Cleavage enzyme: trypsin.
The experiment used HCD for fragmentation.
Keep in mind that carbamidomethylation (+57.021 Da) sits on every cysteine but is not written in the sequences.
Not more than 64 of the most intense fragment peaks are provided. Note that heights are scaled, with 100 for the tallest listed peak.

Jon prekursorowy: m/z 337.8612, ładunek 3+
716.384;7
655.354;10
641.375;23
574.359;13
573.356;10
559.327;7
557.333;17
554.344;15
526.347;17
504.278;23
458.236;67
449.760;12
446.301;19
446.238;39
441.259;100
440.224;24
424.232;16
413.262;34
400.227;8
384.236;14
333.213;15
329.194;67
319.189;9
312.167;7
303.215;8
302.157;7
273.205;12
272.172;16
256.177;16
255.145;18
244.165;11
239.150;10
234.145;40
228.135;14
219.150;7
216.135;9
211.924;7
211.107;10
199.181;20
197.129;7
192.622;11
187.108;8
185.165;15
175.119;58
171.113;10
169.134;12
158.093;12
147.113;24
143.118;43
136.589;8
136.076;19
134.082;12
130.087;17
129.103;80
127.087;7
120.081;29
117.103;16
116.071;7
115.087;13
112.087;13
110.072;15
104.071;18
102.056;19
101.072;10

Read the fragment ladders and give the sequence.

With a charge of 3+, the precursor at m/z 337.8612 amounts to 1010.562 Da as a neutral molecule.

y series from the C-terminal end, starting value H2O + H+ (19.018):
y1 175.119: +156.101 = R
y2 272.172: +97.053 = P
y3 329.194: +57.022 = G
y4 458.236: +129.042 = E
From: last y ion; to: whole peptide (MH+); difference: 553.33 = a gap of unknown composition

b series | from N-terminus | start H+ (1.007):
b2 256.177: +255.170 = a mass that would fit R + V
b3 384.236: +128.059 = Q
b4 441.259: +57.023 = G
b5 554.344: +113.085 = L/I

What the steps support is <gap 255.170>QGLEGPR; they leave the rest open. Each L may be isoleucine.

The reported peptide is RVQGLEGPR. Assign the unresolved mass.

RV weighs 255.170, for the gap of 255.170.
Peptide mass: 1010.562 Da (calculated).

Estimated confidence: 99%
What each peak is:
m/z 101.072: imm. Q
m/z 102.056: imm. E
m/z 112.087: imm. R-NH3
m/z 136.589: y2++
m/z 158.093: y1-NH3
m/z 175.119: y1
m/z 192.622: b3++
m/z 239.150: b2-NH3
m/z 255.145: y2-NH3
m/z 256.177: b2
m/z 272.172: y2
m/z 312.167: y3-NH3
m/z 329.194: y3
m/z 384.236: b3
m/z 413.262: a4
m/z 424.232: b4-NH3
m/z 440.224: y4-H2O
m/z 441.259: b4
m/z 458.236: y4
m/z 526.347: a5
m/z 554.344: b5